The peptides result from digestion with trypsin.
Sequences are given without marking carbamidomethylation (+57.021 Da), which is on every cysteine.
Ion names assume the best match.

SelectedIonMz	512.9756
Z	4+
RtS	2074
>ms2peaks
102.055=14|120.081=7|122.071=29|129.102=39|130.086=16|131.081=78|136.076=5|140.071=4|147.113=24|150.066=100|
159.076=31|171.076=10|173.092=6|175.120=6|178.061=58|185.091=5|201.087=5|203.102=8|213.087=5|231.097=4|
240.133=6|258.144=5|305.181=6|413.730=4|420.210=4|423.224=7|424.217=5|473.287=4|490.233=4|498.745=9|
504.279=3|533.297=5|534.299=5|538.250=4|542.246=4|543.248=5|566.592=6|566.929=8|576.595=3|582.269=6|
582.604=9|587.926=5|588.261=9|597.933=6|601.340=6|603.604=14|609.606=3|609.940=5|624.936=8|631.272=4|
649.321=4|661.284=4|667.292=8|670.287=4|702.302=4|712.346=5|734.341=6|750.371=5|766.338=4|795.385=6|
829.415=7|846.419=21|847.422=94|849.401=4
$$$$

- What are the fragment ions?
  m/z 147.11: y1 +K
m/z 423.22: y3 +FE
m/z 538.25: y4 +D
m/z 667.29: y5 +E
m/z 795.39: y6 +K
m/z 766.34: y12^2+
m/z 587.93: y14^3+ +TE
m/z 159.08: b2 +SA
m/z 129.10: y1-H2O
m/z 130.09: y1-NH3
m/z 258.14: y2-H2O
m/z 734.34: y12-CH4SO^2+
m/z 131.08: a2
m/z 102.06: immonium E
m/z 120.08: immonium F
m/z 588.26: y14^3+ isotope

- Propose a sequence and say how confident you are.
  SAETEKEM[Oxidation]ANM[Oxidation]KEDFEK
Assignment confidence: 0.99

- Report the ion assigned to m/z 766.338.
  m/z 766.338, ion y12^2+, the last 12 residues (KEMANMKEDFEK), charge 2+.